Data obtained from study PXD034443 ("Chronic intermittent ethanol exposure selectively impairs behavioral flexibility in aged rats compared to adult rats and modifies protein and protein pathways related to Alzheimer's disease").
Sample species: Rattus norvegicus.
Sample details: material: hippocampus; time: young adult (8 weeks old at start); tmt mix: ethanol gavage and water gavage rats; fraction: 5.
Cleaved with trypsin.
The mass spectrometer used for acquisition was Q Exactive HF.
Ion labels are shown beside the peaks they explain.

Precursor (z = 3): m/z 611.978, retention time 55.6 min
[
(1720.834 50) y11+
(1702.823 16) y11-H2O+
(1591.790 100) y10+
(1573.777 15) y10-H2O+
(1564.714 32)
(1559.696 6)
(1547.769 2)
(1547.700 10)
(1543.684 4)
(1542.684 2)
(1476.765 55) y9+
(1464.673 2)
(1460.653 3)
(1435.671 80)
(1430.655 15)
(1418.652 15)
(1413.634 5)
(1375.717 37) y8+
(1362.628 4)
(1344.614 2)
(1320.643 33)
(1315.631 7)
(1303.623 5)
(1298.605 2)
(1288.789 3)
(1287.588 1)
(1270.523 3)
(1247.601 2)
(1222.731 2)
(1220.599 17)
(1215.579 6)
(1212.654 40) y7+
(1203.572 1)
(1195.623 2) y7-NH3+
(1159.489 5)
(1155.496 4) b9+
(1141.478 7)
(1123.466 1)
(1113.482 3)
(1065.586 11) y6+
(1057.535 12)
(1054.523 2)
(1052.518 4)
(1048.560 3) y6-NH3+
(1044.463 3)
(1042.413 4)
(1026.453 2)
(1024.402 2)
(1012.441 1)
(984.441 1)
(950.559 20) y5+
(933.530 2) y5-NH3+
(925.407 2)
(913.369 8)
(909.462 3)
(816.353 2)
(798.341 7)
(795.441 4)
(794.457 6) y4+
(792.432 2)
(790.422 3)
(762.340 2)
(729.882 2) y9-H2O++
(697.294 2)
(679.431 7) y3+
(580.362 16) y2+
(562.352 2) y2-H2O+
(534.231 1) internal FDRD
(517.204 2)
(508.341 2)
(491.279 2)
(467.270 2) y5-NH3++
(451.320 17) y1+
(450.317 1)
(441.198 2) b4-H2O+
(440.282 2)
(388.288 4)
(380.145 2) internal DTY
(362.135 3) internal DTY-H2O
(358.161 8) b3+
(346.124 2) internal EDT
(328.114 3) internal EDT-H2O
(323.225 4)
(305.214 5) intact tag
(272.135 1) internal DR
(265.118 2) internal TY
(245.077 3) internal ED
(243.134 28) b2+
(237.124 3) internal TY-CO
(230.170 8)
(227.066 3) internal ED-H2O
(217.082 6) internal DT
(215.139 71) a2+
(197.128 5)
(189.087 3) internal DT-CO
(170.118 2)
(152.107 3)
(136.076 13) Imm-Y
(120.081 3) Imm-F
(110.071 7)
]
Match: LEDTYFDRDVEK[TMTpro]
Est. probability: 99%
Other candidates: n/a
Modifications: a TMTpro tag on K12 | Formula: C75[13C]7H125N17[15N]2O28 | Theoretical neutral mass: 1832.9117 Da | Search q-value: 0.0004 | Protein match: Hydroxymethylglutaryl-CoA synthase, cytoplasmic (Hmgcs1, P17425) | Position in protein: 306-317 | Protein's organism: Rattus norvegicus | Neutral mass: 1832.912 Da